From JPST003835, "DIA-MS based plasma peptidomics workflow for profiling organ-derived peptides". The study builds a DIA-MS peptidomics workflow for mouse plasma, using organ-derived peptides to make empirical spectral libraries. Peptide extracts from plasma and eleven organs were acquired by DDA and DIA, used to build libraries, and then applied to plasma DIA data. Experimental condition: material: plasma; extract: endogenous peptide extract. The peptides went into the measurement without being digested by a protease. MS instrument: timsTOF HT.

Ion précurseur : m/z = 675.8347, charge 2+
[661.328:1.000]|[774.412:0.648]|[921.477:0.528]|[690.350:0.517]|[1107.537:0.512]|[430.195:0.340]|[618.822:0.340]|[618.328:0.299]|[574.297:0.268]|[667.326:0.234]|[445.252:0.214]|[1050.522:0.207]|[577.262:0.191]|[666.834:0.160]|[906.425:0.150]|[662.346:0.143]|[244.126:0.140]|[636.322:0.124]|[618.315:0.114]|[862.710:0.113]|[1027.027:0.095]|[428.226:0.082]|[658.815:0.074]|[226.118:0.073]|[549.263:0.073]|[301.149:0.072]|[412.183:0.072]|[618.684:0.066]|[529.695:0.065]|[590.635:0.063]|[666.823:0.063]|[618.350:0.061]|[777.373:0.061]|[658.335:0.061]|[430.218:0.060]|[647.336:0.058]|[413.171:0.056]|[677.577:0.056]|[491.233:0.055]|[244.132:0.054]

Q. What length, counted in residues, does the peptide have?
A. The peptide has 13 residues.

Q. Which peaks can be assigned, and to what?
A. b2-H2O 226.118 | b2 244.132 | b3 301.149 | b4-H2O 412.183 | b4-NH3 413.171 | y5-NH3 428.226 | b4 430.195 | y5 445.252 | y6 574.297 | b5 577.262 | y12²⁺ 618.328 | y7 661.328 | precursor-H2O²⁺ 666.834 | precursor-NH3²⁺ 667.326 | b6 690.350 | y8 774.412 | b7 777.373 | b8 906.425 | y9 921.477 | y10 1050.522 | y11 1107.537

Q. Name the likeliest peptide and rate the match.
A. {"DKGEFLSEGGGVR": 0.99}

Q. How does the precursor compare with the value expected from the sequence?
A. Calculated m/z 675.8360 implies an error of -2.0 ppm.

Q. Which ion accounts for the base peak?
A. At m/z 661.328: y7, corresponding to the last 7 residues (SEGGGVR), charge 1+.

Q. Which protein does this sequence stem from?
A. Fibrinogen alpha chain (Fga, E9PV24), residues 24 to 36.

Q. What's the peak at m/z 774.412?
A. The ion y8 gives the peak at m/z 774.412; it corresponds to the last 8 residues (LSEGGGVR), charge 1+.